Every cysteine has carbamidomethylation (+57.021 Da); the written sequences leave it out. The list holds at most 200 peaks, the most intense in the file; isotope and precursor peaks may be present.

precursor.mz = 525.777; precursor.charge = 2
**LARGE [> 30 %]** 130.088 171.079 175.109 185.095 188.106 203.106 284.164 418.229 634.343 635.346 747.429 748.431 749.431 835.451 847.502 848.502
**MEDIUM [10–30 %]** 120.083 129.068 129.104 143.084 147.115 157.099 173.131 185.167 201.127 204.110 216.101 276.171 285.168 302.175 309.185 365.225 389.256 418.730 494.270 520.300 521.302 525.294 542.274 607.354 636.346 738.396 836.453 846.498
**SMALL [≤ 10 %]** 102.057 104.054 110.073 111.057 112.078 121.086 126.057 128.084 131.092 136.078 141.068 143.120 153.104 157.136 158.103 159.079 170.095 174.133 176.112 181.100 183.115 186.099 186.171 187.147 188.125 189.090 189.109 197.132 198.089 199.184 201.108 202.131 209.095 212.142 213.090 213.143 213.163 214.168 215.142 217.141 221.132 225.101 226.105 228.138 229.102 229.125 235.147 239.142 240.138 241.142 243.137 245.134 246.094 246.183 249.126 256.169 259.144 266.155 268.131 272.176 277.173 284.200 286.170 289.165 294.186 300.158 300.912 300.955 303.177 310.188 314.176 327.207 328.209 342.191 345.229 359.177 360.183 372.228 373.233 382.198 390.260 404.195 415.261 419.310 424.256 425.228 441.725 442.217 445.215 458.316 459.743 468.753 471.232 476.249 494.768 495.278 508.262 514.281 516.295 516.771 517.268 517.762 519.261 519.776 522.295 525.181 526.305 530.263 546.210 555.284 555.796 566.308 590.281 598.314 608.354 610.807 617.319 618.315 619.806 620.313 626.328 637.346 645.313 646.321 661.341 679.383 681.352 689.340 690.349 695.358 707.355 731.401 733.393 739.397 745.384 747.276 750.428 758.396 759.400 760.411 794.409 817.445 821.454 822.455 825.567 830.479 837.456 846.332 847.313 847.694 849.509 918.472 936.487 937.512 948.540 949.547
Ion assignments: 147.115 = y1 +K, 294.186 = y2 +F, 365.225 = y3 +A, 494.270 = y4 +E, 607.354 = y5 +L, 738.396 = y6 +M, 835.451 = y7 +P, 418.229 = y7^2, 468.753 = y8^2 +T, 216.101 = b2 +NT, 129.104 = y1-18, 130.088 = y1-17, 817.445 = y7-18, 459.743 = y8-18^2, 198.089 = b2-18, 188.106 = a2, 516.771 = precursor-18^2, 314.176 = int(LEA), 342.191 = int(PML), 445.215 = int(MLEA), 471.232 = int(PMLE), 542.274 = int(PMLEA), 689.340 = int(PMLEAF), 102.057 = immonium E, 104.054 = immonium M, 120.083 = immonium F, 121.086 = immonium F+i, 131.092 = y1-17+i, 189.109 = a2+i, 418.730 = y7^2+i, 495.278 = y4+i, 517.268 = precursor-18^2+i, 608.354 = y5+i, 690.349 = int(PMLEAF)+i, 739.397 = y6+i, 836.453 = y7+i, 837.456 = y7+2i
Rank 1: NTPMLEAFK
Reliability: high
Modifications: none | Molecular formula: C47H75N11O14S | Calculated mass: 1049.5216 Da | Backbone bonds with an ion: 8 of 8 | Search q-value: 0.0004 | Order not fixed by the main ion series: none
Probable co-eluting peptide: TTVINMITR, charge 2, m/z 524.80; its peaks: 203.106 = b2, 276.171 = y2, 302.175 = b3, 389.256 = y3, 415.261 = b4, 520.300 = y4, 634.343 = y5, 747.429 = y6, 846.498 = y7

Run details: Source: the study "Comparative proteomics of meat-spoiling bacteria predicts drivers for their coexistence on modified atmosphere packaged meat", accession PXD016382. The sample: material: bacterial cells; medium: meat simulation medium; time: exponential growth phase. Digestion enzyme: trypsin. Measured on Q Exactive HF-X (HCD).